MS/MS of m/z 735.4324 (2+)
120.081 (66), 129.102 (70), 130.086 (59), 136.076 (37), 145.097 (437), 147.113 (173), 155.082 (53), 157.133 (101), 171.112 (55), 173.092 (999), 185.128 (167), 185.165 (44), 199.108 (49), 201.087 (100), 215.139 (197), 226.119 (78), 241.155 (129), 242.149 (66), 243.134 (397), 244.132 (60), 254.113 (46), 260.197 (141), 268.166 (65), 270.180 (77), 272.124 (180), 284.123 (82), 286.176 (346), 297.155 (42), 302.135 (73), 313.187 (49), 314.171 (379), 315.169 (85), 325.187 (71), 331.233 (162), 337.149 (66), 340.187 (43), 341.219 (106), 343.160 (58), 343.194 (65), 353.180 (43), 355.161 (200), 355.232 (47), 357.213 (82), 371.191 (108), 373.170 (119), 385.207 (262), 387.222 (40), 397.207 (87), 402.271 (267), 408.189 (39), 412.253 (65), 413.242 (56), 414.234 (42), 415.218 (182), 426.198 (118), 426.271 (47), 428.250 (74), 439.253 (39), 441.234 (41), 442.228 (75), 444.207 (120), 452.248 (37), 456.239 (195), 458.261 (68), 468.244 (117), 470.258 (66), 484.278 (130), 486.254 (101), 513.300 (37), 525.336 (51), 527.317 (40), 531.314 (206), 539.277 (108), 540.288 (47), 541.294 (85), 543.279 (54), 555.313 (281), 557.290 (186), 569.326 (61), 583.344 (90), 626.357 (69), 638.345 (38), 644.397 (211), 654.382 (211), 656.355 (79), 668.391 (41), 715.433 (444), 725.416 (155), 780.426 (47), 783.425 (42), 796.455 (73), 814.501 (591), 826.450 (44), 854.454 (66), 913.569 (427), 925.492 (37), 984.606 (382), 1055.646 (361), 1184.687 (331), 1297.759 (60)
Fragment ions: -
Best hit: no peptide assigned
Neutral mass: 1468.850 Da

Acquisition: Protein digestion was performed with trypsin. The instrument in this experiment was Q Exactive.